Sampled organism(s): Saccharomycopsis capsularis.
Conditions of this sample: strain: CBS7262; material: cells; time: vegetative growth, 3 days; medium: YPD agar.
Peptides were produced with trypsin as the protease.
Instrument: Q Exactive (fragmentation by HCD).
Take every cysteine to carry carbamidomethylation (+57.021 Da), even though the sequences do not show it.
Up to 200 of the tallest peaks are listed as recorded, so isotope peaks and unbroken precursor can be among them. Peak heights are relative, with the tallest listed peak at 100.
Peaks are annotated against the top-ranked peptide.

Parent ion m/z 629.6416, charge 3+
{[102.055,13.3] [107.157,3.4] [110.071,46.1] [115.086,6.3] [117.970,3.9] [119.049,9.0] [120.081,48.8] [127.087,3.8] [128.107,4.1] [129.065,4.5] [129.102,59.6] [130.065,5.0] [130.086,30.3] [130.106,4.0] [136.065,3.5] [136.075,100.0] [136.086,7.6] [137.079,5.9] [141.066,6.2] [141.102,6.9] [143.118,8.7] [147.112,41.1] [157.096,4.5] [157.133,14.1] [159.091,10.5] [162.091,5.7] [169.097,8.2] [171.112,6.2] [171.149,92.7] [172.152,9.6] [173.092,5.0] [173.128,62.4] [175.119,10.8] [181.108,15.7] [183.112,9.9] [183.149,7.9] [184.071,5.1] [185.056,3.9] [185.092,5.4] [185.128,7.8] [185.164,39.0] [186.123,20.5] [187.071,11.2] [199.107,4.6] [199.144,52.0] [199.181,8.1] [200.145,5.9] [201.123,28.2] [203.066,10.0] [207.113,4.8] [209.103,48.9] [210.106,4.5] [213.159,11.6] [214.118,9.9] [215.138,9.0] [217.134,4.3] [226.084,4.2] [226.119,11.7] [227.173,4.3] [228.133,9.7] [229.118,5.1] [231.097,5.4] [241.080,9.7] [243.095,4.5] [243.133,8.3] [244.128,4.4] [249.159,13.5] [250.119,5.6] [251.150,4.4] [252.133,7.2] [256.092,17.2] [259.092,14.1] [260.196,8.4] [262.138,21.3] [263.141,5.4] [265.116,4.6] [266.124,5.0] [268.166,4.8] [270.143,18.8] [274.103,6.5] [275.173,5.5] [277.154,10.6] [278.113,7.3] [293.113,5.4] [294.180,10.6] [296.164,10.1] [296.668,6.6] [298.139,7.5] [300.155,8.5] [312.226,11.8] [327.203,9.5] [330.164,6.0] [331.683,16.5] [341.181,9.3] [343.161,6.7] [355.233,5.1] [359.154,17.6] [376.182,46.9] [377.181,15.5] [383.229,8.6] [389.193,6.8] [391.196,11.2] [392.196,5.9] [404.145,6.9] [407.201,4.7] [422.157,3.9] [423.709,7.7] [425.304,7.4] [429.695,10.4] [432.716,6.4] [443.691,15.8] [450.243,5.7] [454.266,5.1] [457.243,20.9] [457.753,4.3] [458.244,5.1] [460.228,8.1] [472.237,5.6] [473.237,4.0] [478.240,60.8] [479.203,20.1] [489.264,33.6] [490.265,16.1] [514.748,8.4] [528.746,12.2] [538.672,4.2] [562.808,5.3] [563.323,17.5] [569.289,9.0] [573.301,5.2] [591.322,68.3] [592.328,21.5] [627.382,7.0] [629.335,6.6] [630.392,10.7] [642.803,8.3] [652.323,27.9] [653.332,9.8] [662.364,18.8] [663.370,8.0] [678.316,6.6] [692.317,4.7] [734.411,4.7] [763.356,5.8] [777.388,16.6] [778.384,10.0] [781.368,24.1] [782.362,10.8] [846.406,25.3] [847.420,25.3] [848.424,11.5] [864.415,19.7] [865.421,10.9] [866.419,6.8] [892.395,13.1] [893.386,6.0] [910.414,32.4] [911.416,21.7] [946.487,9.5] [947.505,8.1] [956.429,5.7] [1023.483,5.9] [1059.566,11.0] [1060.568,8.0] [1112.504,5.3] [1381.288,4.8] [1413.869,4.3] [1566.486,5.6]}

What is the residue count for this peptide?
Number of residues: 17.

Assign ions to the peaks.
| m/z | ion |
|---|---|
| 147.112 | y1 |
| 262.138 | y2 |
| 376.182 | y3 |
| 489.264 | y4 |
| 652.323 | y5 |
| 781.368 | y6 |
| 391.196 | y6(2+) |
| 910.414 | y7 |
| 1023.483 | y8 |
| 209.103 | b2 |
| 407.201 | b4 |
| 478.240 | b5 |
| 591.322 | b6 |
| 296.164 | b6(2+) |
| 662.364 | b7 |
| 331.683 | b7(2+) |
| 777.388 | b8 |
| 389.193 | b8(2+) |
| 864.415 | b9 |
| 432.716 | b9(2+) |
| 129.102 | y1-18 |
| 130.086 | y1-17 |
| 244.128 | y2-18 |
| 359.154 | y3-17 |
| 472.237 | y4-17 |
| 763.356 | y6-18 |
| 892.395 | y7-18 |
| 893.386 | y7-17 |
| 460.228 | b5-18 |
| 573.301 | b6-18 |
| 846.406 | b9-18 |
| 423.709 | b9-18(2+) |
| 181.108 | a2 |
| 450.243 | a5 |
| 563.323 | a6 |
| 141.102 | int AP-28 |
| 157.133 | int AL-28 |
| 169.097 | int AP |
| 171.112 | int PT-28 |
| 173.092 | int TA |
| 173.128 | int SL-28 |
| 183.112 | int SL-18 |
| 185.056 | int DS-18 |
| 185.128 | int AL |
| 187.071 | int AD |
| 199.107 | int PT |
| 201.123 | int SL |
| 203.066 | int DS |
| 215.138 | int LE-28 |
| 228.133 | int LN |
| 231.097 | int EE-28 |
| 241.080 | int EE-18 |
| 243.133 | int LE |
| 249.159 | int YL-28 |
| 252.133 | int APT-18 |
| 256.092 | int ADS-18 |
| 259.092 | int EE |
| 265.116 | int EY-28 |
| 270.143 | int APT |
| 274.103 | int ADS |
| 277.154 | int YL |
| 293.113 | int EY |
| 300.155 | int LAD |
| 330.164 | int SLE |
| 341.181 | int APTA |
| 343.161 | int LND |
| 383.229 | int PTAL |
| 404.145 | int EEY-18 |
| 422.157 | int EEY |
| 454.266 | int PTALA |
| 569.289 | int PTALAD |
| 102.055 | imm(E) |
| 110.071 | imm(H) |
| 136.075 | imm(Y) |
| 130.106 | y1-18 isotope |
| 137.079 | imm(Y) isotope |
| 210.106 | b2 isotope |
| 263.141 | y2 isotope |
| 296.668 | b6(2+) isotope |
| 490.265 | y4 isotope |
| 592.328 | b6 isotope |
| 653.332 | y5 isotope |
| 663.370 | b7 isotope |
| 865.421 | b9 isotope |
| 866.419 | b9 2nd isotope |
| 911.416 | y7 isotope |

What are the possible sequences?
HAPTALADSLEEYLNDK, near certain

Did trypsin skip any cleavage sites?
No missed sites.

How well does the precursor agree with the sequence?
From the calculated m/z, 629.6425, an error of -1.5 ppm follows.

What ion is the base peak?
m/z 136.075 is assigned as imm(Y), that is, the immonium ion of tyrosine.